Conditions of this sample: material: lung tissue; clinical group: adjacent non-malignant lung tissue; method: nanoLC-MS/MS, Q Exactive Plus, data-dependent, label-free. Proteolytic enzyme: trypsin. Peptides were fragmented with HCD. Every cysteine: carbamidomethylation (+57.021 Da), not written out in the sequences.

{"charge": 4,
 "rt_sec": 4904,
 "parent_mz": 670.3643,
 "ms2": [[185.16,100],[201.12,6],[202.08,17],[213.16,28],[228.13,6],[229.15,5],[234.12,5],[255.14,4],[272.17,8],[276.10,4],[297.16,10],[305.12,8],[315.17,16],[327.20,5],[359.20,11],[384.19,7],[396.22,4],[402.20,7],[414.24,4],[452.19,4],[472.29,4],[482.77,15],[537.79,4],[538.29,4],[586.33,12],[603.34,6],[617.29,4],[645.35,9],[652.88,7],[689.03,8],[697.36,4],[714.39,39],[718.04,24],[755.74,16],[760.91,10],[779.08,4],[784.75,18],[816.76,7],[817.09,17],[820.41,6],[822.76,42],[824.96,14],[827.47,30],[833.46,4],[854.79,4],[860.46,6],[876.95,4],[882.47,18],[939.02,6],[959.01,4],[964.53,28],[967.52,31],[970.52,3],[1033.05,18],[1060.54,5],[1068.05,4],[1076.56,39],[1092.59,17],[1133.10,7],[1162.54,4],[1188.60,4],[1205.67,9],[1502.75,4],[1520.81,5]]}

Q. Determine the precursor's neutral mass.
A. From (m/z − 1.00728) × 4 we get 2677.428 Da.

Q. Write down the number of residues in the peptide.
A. Residue count: 24.

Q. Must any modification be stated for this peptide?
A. Reportable modification: yes; deamidation on N10.

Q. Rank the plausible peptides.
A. VINSLSMGIN[Deamidated]KSEVLQHIQNLSPR [near certain]

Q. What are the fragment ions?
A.
mz,ion
185.16,a2
822.76,y22(3+)
714.39,y6
1076.56,y19(2+)
967.52,y17(2+)
827.47,y7
213.16,b2
964.53,y8
718.04,y19(3+)
784.75,y21(3+)
882.47,y15(2+)
1033.05,y18(2+)
1092.59,y9
202.08,internal-NS
755.74,y20(3+)
315.17,internal-INS
482.77,y8(2+)
824.96,y14(2+)
586.33,y5
359.20,y3
760.91,y13(2+)
297.16,internal-INS-H2O
1205.67,y10
645.35,y17(3+)
689.03,y18(3+)
272.17,y2
652.88,y11(2+)
402.20,internal-NSLS
1133.10,y20(2+)
201.12,internal-SL
860.46,y23(3+)
228.13,y4-NH3(2+)
939.02,y16(2+)
603.34,y10(2+)
327.20,b3
1520.81,y13
472.29,y4
538.29,y9-NH3(2+)
414.24,b4
396.22,b4-H2O
959.01,y17-NH3(2+)
537.79,y9-H2O(2+)
697.36,y6-NH3
1068.05,y19-NH3(2+)
255.14,y2-NH3
276.10,internal-SMG

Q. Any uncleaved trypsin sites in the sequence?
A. Missed sites: 1, after K11.

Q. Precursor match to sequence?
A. +2.2 ppm, based on a calculated m/z of 670.3628.

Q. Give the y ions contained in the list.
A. y2, y3, y4, y5, y6, y7, y8, y9, y10, y11, y13, y14, y15, y16, y17, y18, y19, y20, y21, y22 and y23.